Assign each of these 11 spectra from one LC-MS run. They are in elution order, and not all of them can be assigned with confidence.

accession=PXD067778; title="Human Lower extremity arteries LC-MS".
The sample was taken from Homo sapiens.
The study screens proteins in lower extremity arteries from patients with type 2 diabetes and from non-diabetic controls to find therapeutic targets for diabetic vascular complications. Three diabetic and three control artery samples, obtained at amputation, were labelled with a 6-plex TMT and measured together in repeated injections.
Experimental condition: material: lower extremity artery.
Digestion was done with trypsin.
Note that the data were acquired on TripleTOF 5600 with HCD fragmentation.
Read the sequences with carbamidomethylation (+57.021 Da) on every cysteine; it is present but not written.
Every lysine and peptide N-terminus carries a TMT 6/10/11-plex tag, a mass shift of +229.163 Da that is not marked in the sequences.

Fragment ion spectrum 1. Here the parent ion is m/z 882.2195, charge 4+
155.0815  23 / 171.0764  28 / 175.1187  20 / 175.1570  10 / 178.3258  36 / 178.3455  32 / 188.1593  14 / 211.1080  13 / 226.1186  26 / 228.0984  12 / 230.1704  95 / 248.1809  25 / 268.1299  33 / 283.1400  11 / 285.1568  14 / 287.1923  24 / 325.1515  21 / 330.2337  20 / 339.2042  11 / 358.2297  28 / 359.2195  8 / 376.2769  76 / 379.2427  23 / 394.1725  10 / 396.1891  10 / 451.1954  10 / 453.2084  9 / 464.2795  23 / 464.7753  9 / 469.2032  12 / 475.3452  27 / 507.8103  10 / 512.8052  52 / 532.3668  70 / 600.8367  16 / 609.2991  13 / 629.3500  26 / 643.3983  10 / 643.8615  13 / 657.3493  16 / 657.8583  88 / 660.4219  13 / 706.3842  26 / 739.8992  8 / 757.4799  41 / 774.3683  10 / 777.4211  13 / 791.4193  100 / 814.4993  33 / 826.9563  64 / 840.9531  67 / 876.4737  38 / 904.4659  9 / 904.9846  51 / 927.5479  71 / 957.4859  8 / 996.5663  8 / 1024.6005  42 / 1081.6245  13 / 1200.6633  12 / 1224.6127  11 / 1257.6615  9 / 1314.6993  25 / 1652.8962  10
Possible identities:
1. GAP[+15.9949]GEKGEGGPP[+15.9949]GVAGPP[+15.9949]GGSGPAGPP[+15.9949]GPQGVK (confidence 65%)
Peak annotations: internal-GP = 155.0815, internal-P[+15.9949]G = 171.0764, internal-PP[+15.9949] = 211.1080, internal-PQ = 226.1186, internal-P[+15.9949]GG = 228.0984, intact tag = 230.1704, internal-GPP[+15.9949] = 268.1299, internal-GPQ = 283.1400, internal-QGV = 285.1568, b1 = 287.1923, internal-GGPP[+15.9949] = 325.1515, a2 = 330.2337, b2 = 358.2297, y1 = 376.2769, y5 2+ = 379.2427, internal-P[+15.9949]GPQ = 396.1891, internal-P[+15.9949]GPQG = 453.2084, y7 2+ = 464.2795, internal-PP[+15.9949]GGSG = 469.2032, y2 = 475.3452, y8 2+ = 512.8052, y3 = 532.3668, b8 2+ = 600.8367, b9 2+ = 629.3500, y4-NH3 = 643.3983, b10 2+ = 657.8583, y4 = 660.4219, b11 2+ = 706.3842, y5 = 757.4799, b13 2+ = 791.4193, y6 = 814.4993, b14 2+ = 840.9531, b15 2+ = 876.4737, b16 2+ = 904.9846, y7 = 927.5479, y8 = 1024.6005, y9 = 1081.6245, b8 = 1200.6633, b10 = 1314.6993

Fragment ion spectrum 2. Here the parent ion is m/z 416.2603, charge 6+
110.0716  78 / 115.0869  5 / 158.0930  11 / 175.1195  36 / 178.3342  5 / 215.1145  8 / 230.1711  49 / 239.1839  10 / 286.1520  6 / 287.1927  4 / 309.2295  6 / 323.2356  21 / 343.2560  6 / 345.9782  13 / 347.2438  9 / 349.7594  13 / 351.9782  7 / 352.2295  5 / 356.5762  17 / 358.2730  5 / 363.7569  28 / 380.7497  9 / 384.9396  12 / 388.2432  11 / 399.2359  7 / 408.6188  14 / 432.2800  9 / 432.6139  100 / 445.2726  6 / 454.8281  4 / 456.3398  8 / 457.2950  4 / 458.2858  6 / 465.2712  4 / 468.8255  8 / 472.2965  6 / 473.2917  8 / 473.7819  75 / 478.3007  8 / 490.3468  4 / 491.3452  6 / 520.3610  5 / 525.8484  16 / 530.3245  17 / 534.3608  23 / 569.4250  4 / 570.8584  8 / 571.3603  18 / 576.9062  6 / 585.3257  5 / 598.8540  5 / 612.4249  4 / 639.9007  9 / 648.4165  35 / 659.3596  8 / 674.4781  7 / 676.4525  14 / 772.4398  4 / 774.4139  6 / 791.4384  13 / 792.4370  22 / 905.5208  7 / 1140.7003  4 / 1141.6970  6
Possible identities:
1. RKPLNIDHLGEDKLR at M+1 (confidence 99%)
Peak annotations: imm(H) = 110.0716, y1-NH3 = 158.0930, y1 = 175.1195, intact tag = 230.1711, y3 2+ = 323.2356, b5 3+ = 356.5762, b2-NH3 2+ = 363.7569, y4 2+ = 380.7497, b7 3+ = 432.6139, y5 2+ = 445.2726, y6-NH3 2+ = 465.2712, b4-NH3 2+ = 468.8255, internal-DK = 473.2917, y6 2+ = 473.7819, b8 3+ = 478.3007, b5-NH3 2+ = 525.8484, y7 2+ = 530.3245, b5 2+ = 534.3608, y8 2+ = 598.8540, b7-NH3 2+ = 639.9007, b7 2+ = 648.4165, internal-GEDK = 659.3596

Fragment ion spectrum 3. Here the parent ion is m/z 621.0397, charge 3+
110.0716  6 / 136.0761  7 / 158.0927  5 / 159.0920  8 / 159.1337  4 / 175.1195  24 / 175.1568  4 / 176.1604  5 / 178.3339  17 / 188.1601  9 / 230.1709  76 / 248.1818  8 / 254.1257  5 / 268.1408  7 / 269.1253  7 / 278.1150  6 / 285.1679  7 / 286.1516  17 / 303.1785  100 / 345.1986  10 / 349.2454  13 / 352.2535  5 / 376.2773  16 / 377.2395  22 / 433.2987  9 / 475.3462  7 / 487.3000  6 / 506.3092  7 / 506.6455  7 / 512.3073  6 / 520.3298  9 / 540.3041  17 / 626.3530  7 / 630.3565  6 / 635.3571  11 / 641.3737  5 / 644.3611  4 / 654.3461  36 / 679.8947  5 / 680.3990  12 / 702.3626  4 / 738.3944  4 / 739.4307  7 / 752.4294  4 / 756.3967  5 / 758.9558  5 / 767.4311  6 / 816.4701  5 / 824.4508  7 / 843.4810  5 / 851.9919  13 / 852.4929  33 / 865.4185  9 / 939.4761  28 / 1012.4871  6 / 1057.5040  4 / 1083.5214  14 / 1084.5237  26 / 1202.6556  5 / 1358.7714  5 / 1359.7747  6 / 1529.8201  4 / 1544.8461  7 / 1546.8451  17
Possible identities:
1. DKGEYTLVVK with a sodium ion in place of a proton (+21.982 Da); the site is not settled (confidence 40%)
Peak annotations: imm(Y) = 136.0761, intact tag = 230.1709, b1 = 345.1986, y1 = 376.2773, y2 = 475.3462, y9 3+ = 506.3092, y9 3+ iso1 = 506.6455, b7 2+ = 644.3611, y9 2+ = 758.9558

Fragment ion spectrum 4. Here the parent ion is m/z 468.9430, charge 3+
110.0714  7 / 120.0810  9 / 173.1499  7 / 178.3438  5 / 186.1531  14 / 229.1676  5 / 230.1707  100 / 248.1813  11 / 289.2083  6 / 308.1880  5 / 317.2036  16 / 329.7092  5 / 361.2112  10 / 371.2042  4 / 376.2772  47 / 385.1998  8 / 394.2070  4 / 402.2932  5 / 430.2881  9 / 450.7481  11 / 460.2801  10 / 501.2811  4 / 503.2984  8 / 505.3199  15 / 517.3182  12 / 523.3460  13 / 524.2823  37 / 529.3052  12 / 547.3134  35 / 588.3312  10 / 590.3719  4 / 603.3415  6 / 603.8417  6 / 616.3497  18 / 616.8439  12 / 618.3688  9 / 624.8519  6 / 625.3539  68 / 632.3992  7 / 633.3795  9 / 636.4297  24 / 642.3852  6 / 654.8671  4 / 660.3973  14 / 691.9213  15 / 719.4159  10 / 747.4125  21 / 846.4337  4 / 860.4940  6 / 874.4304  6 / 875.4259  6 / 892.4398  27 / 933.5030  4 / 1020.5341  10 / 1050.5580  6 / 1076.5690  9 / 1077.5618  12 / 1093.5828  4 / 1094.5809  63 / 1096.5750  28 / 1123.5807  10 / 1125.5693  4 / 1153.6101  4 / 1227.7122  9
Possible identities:
1. SLSTELFK with a sodium ion in place of a proton (+21.982 Da); the site is not settled (confidence 90%)
Peak annotations: imm(F) = 120.0810, intact tag = 230.1707, a1 = 289.2083, b1 = 317.2036, y1 = 376.2772, a2 = 402.2932, b2 = 430.2881, b3 = 517.3182, y2 = 523.3460, a4 = 590.3719, b4 = 618.3688, y3 = 636.4297

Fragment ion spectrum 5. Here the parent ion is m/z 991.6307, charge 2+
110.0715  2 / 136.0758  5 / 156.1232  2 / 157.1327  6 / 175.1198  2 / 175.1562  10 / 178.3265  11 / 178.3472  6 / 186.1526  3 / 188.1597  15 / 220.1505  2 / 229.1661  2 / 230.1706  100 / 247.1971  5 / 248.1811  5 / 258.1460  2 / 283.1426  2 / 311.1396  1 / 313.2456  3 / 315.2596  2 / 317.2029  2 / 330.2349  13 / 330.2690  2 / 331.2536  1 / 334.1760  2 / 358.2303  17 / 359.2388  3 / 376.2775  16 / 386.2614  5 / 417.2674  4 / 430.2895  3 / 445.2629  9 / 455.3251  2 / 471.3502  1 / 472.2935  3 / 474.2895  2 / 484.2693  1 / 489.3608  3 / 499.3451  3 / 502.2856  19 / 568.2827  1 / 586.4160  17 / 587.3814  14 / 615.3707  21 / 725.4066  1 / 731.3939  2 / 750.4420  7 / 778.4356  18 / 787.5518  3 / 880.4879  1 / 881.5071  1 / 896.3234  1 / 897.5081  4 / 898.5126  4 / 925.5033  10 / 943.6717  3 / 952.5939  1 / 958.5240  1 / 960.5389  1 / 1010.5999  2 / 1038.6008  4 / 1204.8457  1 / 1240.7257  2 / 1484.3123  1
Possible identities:
1. QSGLYFIKPLK at M+1 (confidence 99%)
Peak annotations: imm(Y) = 136.0758, intact tag = 230.1706, internal-SGL = 258.1460, a1 = 330.2349, internal-GLY = 334.1760, b1 = 358.2303, y1 = 376.2775, a2 = 417.2674, b2 = 445.2629, y2-H2O = 471.3502, a3 = 474.2895, b3-H2O = 484.2693, y2 = 489.3608, b3 = 502.2856, y3 = 586.4160, b4 = 615.3707, a5 = 750.4420, b5 = 778.4356, a6 = 897.5081, a6 iso1 = 898.5126, b6 = 925.5033, y4 = 943.6717

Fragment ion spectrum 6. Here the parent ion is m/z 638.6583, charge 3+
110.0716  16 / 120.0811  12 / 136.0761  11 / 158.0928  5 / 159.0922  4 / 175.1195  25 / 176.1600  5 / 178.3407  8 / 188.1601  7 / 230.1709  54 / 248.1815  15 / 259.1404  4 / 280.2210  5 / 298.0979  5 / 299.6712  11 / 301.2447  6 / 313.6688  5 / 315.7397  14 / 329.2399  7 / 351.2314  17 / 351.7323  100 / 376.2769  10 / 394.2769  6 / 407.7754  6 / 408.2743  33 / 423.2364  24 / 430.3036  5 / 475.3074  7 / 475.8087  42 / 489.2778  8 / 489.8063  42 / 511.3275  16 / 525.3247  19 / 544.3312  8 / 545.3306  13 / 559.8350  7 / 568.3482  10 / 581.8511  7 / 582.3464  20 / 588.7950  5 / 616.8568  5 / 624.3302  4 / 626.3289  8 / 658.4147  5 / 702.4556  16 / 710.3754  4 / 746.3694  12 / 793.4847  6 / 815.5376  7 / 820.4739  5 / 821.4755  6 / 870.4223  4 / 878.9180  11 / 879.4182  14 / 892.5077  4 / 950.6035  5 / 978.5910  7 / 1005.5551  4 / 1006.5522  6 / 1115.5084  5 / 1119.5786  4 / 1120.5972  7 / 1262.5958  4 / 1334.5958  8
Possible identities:
1. VCHLMGINVTDFTR and a sodium ion in place of a proton (+21.982 Da), position not fixed by the fragments (confidence 35%)
Peak annotations: imm(H) = 110.0716, imm(F) = 120.0811, y1-NH3 = 158.0928, y1 = 175.1195, intact tag = 230.1709, y2-NH3 = 259.1404, a1 = 301.2447, b3 2+ = 313.6688, b1 = 329.2399, y3 = 423.2364, b3 = 626.3289, b11 2+ = 746.3694, b13 2+ = 870.4223

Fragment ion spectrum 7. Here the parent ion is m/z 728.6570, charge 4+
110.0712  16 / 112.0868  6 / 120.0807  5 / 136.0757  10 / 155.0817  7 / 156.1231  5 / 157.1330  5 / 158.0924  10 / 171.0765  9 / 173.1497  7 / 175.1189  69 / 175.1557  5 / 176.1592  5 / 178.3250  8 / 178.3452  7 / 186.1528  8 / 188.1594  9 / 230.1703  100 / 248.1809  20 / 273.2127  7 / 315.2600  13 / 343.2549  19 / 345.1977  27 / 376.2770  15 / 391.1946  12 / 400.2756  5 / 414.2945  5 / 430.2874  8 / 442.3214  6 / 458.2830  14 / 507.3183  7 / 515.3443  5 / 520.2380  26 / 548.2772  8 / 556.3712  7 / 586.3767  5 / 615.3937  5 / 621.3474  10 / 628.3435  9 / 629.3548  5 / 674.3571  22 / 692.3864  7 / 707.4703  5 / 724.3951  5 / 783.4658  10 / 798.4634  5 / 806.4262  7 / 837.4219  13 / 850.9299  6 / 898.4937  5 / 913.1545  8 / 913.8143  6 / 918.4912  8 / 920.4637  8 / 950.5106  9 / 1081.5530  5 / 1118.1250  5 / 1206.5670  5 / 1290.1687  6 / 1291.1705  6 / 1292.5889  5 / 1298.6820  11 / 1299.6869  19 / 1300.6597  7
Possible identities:
1. LATALQKLEEAEKAADESER, carrying a sodium ion in place of a proton (+21.982 Da) at an undetermined site (confidence 40%)
Peak annotations: imm(R-NH3) = 112.0868, y1-NH3 = 158.0924, y1 = 175.1189, intact tag = 230.1703, a1 = 315.2600, b1 = 343.2549, y3 = 391.1946, b2 = 414.2945, b3 = 515.3443, y4 = 520.2380, b4 = 586.3767, parent-NH3 4+ = 724.3951

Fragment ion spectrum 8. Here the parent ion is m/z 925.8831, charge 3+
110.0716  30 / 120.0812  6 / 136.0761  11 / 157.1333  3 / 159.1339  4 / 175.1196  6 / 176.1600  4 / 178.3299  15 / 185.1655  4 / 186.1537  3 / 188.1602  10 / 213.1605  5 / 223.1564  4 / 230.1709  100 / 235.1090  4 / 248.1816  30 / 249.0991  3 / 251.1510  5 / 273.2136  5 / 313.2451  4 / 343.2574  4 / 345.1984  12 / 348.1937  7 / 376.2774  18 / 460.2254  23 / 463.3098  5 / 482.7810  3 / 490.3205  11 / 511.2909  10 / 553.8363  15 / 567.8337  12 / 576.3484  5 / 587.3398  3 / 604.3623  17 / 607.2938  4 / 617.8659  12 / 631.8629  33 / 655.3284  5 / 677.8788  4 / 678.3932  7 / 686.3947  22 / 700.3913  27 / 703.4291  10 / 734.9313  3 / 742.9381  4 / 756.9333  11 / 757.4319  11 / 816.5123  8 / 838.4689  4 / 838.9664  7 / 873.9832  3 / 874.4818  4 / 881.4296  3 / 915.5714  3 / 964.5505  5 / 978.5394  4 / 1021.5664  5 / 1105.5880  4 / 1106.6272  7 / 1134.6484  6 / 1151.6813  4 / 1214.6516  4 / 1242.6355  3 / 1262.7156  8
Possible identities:
1. DDFKGLQHLYALVLVNNK at M+1 (confidence 99%)
Peak annotations: imm(H) = 110.0716, imm(F) = 120.0812, imm(Y) = 136.0761, internal-LV-CO = 185.1655, internal-LV = 213.1605, internal-HL-CO = 223.1564, intact tag = 230.1709, internal-YA = 235.1090, internal-HL = 251.1510, b1 = 345.1984, internal-LYA = 348.1937, y1 = 376.2774, b2 = 460.2254, b4 2+ = 482.7810, y2 = 490.3205, b5 2+ = 511.2909, b6 2+ = 567.8337, y3-NH3 = 587.3398, y3 = 604.3623, b3 = 607.2938, b7 2+ = 631.8629, y4-NH3 = 686.3947, b8 2+ = 700.3913, y4 = 703.4291, b9 2+ = 756.9333, b9 2+ iso1 = 757.4319, y5 = 816.5123, b10 2+ = 838.4689, b10 2+ iso1 = 838.9664, b11 2+ = 873.9832, b11 2+ iso1 = 874.4818, y6 = 915.5714, b4 = 964.5505, b5 = 1021.5664, b6 = 1134.6484, b7 = 1262.7156

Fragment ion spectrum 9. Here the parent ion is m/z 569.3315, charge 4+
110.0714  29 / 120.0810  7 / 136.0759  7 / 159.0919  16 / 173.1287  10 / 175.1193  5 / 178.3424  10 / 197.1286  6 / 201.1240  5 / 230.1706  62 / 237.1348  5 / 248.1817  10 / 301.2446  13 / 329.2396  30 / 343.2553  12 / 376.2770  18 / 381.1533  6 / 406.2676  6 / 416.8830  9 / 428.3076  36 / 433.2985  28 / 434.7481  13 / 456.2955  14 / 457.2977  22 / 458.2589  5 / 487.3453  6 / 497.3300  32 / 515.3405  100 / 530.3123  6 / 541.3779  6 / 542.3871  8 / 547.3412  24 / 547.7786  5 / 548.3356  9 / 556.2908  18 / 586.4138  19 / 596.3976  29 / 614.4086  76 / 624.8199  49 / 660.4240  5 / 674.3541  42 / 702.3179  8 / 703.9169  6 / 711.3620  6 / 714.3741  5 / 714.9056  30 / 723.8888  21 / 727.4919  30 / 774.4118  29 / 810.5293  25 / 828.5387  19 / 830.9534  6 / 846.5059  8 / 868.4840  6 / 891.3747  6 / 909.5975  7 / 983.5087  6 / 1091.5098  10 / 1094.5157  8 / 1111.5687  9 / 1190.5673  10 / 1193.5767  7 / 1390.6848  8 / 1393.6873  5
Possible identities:
1. VVSVLTVVHQDWLNGK and a sodium ion in place of a proton (+21.982 Da), position not fixed by the fragments (confidence 90%)
Peak annotations: imm(H) = 110.0714, imm(W) = 159.0919, internal-TV-CO = 173.1287, internal-TV = 201.1240, intact tag = 230.1706, internal-VH = 237.1348, a1 = 301.2446, b1 = 329.2396, y1 = 376.2770, y8 3+ = 416.8830, b2 = 428.3076, y2 = 433.2985, a3 = 487.3453, b3-H2O = 497.3300, b3 = 515.3405, y3-NH3 = 530.3123, y3 = 547.3412, y7-NH3 2+ = 547.7786, y7 2+ = 556.2908, a4 = 586.4138, b4-H2O = 596.3976, b4 = 614.4086, y8 2+ = 624.8199, y4 = 660.4240, y9 2+ = 674.3541, b11 2+ = 714.9056, y10 2+ = 723.8888, b5 = 727.4919, y11 2+ = 774.4118, b6-H2O = 810.5293, b6 = 828.5387, y12 2+ = 830.9534, y5 = 846.5059, b7-H2O = 909.5975, y6 = 983.5087, y7 = 1111.5687

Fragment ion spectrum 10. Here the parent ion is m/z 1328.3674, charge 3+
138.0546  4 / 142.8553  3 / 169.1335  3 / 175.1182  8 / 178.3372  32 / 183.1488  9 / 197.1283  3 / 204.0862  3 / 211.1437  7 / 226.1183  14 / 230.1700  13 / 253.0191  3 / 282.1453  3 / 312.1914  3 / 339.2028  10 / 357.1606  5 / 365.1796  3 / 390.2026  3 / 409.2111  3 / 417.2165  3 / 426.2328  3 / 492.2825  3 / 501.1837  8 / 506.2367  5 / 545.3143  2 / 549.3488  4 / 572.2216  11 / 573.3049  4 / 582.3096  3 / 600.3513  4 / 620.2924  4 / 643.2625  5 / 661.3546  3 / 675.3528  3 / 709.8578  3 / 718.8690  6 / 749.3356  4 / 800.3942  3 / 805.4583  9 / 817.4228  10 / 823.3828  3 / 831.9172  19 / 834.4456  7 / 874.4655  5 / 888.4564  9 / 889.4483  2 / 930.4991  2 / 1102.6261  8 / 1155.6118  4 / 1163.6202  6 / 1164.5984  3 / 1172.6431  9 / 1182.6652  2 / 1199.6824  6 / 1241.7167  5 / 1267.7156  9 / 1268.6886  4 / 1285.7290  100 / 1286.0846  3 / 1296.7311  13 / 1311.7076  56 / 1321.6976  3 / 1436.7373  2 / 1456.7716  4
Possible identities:
1. CTEEGKWSPELPVCAPIICPPPSIPTFATLR at M+1 (confidence 90%)
Peak annotations: y1 = 175.1182, intact tag = 230.1700, internal-PPS = 282.1453, internal-IPT = 312.1914, internal-PVC = 357.1606, b1 = 390.2026, internal-PTFA = 417.2165, internal-PPPSI = 492.2825, b6-H2O 2+ = 573.3049, b6 2+ = 582.3096, y11 2+ = 600.3513, b3 = 620.2924, b7 2+ = 675.3528, b8-H2O 2+ = 709.8578, b8 2+ = 718.8690, b4 = 749.3356, y7 = 805.4583, b10 2+ = 831.9172, b11 2+ = 888.4564, y10 = 1102.6261, b6 = 1163.6202, y11-NH3 = 1182.6652, y11 = 1199.6824, y12 = 1296.7311, b8 = 1436.7373, y13 = 1456.7716

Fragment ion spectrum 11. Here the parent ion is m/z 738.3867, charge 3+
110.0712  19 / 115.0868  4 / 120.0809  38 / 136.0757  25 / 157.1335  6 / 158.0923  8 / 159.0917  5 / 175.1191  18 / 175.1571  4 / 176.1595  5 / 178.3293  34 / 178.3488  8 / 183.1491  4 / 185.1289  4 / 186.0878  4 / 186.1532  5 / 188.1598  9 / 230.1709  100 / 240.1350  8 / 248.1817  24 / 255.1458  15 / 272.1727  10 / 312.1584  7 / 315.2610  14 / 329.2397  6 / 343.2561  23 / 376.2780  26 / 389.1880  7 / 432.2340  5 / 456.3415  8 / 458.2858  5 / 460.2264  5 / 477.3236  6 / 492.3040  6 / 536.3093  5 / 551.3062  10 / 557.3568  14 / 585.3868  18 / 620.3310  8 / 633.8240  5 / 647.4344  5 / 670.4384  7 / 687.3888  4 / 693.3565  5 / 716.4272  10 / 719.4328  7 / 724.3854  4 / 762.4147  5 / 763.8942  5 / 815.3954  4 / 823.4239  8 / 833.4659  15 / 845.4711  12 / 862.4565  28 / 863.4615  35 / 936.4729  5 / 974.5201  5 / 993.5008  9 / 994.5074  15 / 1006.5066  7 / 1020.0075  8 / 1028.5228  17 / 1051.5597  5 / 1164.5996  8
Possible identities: not identified